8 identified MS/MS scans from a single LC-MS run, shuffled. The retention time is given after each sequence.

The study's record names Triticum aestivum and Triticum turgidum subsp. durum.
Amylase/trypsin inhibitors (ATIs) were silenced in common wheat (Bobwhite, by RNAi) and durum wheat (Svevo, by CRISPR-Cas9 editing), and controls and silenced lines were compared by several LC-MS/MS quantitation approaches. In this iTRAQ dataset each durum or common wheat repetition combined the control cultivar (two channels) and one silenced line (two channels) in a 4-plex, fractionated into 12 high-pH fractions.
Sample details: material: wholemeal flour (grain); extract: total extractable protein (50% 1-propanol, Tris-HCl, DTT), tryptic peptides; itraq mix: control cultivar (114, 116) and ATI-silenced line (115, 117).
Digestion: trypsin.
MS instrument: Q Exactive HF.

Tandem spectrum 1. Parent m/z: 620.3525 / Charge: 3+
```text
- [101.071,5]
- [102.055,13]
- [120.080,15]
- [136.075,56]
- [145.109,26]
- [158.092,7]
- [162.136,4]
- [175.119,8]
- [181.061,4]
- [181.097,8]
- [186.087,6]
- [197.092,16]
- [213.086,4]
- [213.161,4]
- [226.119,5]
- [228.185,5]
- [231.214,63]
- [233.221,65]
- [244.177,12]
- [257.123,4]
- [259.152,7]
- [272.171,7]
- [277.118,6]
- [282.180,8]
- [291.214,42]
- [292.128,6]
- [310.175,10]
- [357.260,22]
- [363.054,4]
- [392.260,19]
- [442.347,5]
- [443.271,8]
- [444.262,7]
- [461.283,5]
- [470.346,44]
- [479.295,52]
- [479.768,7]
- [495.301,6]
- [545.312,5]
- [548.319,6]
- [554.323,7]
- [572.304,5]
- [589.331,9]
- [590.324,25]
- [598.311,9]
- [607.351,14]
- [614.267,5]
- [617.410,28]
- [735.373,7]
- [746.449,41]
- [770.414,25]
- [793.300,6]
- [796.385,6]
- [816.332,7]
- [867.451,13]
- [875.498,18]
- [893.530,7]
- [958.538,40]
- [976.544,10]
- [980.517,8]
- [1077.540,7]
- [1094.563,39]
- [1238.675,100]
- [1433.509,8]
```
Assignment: (itraq4)-VILFEETLYQSTK(itraq4)
Posterior probability: 99%
Peak annotations:
mz,ion
291.214,y1
392.260,y2
479.295,y3
607.351,y4
770.414,y5
244.177,b1
357.260,b2
470.346,b3
617.410,b4
746.449,b5
875.498,b6
976.544,b7
461.283,y3-H2O
590.324,y4-NH3
958.538,b7-H2O
442.347,a3
277.118,internal-FE
292.128,internal-YQ
101.071,imm(Q)
102.055,imm(E)
120.080,imm(F)
136.075,imm(Y)
145.109,intact tag
Recorded at 64.0 min

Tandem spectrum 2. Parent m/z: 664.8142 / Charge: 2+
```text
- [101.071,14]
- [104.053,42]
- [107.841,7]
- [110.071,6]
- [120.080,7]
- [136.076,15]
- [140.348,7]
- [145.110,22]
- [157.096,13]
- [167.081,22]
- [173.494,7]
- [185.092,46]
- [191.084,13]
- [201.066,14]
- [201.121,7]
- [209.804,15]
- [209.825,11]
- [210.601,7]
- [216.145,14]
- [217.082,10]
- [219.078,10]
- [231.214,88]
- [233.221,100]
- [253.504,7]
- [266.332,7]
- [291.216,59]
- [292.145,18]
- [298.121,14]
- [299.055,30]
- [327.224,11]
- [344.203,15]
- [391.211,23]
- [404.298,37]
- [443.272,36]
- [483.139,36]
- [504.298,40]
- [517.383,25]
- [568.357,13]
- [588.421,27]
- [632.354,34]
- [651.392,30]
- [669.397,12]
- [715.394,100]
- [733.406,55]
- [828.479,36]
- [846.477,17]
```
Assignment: (itraq4)-M(ox)VLQTLPSMC(mmts)
Posterior probability: 99%
Peak annotations:
mz,ion
299.055,y2
483.139,y4
292.145,b1
391.211,b2
504.298,b3
632.354,b4
733.406,b5
846.477,b6
568.357,b4-CH4SO
715.394,b5-H2O
828.479,b6-H2O
101.071,imm(Q)
104.053,imm(M)
145.110,intact tag
Recorded at 70.8 min

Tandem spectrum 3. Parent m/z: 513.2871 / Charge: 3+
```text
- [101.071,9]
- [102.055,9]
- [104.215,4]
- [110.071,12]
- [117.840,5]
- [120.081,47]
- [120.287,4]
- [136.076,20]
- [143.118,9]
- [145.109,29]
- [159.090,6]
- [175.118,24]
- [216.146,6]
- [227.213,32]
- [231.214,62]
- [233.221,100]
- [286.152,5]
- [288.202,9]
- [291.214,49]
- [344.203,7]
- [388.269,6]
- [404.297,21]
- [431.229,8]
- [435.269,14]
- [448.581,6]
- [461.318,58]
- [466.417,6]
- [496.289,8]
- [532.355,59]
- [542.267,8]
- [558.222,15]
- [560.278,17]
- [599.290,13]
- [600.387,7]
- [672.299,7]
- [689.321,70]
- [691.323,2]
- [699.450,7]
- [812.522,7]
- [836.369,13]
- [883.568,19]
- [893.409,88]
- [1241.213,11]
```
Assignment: (itraq4)-AQSEEFGIAGLK(itraq4)
Posterior probability: 99%
Peak annotations:
mz,ion
291.214,y1
404.297,y2
461.318,y3
532.355,y4
216.146,b1
344.203,b2
560.278,b4
689.321,b5
893.409,b7
542.267,b4-H2O
672.299,b5-NH3
101.071,imm(Q)
102.055,imm(E)
120.081,imm(F)
145.109,intact tag
Recorded at 39.6 min

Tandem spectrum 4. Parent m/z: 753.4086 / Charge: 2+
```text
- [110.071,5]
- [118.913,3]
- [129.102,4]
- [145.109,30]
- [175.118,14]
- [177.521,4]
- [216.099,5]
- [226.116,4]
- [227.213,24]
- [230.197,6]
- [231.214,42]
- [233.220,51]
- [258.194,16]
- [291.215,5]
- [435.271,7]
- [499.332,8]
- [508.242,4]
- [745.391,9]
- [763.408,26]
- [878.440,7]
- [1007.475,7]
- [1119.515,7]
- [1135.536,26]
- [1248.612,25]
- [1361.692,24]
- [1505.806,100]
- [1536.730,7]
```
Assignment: (itraq4)-LIQEN(deam)QAEFLR
Posterior probability: 98%
Peak annotations:
mz,ion
175.118,y1
435.271,y3
763.408,y6
878.440,y7
1007.475,y8
1135.536,y9
1248.612,y10
258.194,b1
499.332,b3
745.391,y6-H2O
230.197,a1
1505.806,p
145.109,intact tag
Recorded at 46.2 min

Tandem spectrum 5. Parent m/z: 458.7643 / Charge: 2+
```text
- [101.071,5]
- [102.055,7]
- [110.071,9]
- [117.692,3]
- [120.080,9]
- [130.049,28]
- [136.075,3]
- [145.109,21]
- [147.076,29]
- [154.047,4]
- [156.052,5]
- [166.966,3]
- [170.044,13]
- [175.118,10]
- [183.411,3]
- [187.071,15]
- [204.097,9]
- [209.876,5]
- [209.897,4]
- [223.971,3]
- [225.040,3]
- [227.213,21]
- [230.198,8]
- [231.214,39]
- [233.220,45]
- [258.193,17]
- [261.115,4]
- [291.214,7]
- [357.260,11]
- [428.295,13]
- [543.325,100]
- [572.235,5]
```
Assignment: (itraq4)-IVADIGGQ
Posterior probability: 99%
Peak annotations:
mz,ion
147.076,y1
204.097,y2
261.115,y3
258.193,b1
357.260,b2
428.295,b3
543.325,b4
130.049,y1-NH3
187.071,y2-NH3
230.198,a1
101.071,imm(Q)
145.109,intact tag
Recorded at 34.9 min

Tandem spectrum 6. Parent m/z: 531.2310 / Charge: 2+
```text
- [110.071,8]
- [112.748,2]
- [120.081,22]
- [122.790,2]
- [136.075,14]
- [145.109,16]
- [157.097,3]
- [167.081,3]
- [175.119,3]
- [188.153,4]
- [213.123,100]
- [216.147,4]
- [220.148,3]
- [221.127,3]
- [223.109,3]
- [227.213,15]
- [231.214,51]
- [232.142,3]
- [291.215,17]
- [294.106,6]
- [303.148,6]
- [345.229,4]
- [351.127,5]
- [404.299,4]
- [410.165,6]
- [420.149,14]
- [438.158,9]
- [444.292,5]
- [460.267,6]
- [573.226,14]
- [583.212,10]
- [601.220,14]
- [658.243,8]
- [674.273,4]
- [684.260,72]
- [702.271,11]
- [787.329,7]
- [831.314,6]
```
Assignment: (itraq4)-C(mmts)GSYTFPP
Posterior probability: 99%
Peak annotations:
mz,ion
213.123,y2
294.106,b1
351.127,b2
438.158,b3
601.220,b4
702.271,b5
420.149,b3-H2O
583.212,b4-H2O
684.260,b5-H2O
410.165,a3
573.226,a4
674.273,a5
120.081,imm(F)
136.075,imm(Y)
145.109,intact tag
Recorded at 52.6 min

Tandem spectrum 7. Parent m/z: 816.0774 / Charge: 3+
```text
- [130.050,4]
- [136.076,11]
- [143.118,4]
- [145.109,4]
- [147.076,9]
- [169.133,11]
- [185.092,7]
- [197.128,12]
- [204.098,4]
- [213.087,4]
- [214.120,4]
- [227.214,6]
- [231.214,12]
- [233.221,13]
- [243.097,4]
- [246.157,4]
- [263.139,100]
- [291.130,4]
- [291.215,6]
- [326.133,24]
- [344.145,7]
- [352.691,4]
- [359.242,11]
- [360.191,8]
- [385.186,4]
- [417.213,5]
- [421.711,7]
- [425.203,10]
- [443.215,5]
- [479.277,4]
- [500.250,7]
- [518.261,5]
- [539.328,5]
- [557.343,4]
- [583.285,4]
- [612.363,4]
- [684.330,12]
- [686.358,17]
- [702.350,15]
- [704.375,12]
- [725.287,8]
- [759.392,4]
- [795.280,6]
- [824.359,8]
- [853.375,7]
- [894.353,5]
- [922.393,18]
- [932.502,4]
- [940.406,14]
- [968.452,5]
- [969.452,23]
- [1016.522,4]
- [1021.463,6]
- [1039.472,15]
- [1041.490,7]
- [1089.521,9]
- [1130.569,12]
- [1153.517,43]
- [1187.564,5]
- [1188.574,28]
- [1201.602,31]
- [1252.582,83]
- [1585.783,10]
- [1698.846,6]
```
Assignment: (itraq4)-TLPTM(ox)C(mmts)SVNVPVYGTTTIVPF
Posterior probability: 99%
Peak annotations:
mz,ion
263.139,y2
246.157,b1
359.242,b2
557.343,b4
704.375,b5
853.375,b6
940.406,b7
1039.472,b8
1153.517,b9
1252.582,b10
539.328,b4-H2O
922.393,b7-H2O
1021.463,b8-H2O
1089.521,b9-CH4SO
169.133,internal-VP-CO
197.128,internal-VP
214.120,internal-VN
360.191,internal-PVY
417.213,internal-PVYG
518.261,internal-PVYGT
136.076,imm(Y)
145.109,intact tag
Recorded at 75.8 min

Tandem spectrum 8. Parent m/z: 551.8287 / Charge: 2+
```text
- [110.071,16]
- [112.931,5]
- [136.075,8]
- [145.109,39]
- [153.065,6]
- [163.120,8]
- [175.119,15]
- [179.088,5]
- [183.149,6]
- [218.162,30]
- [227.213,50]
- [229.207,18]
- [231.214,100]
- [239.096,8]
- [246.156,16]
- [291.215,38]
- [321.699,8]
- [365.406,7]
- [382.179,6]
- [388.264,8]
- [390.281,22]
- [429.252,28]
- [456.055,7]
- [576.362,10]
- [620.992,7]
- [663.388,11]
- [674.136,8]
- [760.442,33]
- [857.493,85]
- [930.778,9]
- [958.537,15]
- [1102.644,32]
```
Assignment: (itraq4)-TPPSWVK(itraq4)
Posterior probability: 99%
Peak annotations:
mz,ion
291.215,y1
390.281,y2
576.362,y3
663.388,y4
760.442,y5
857.493,y6
429.252,y6++
246.156,b1
218.162,a1
1102.644,p
145.109,intact tag
Recorded at 23.9 min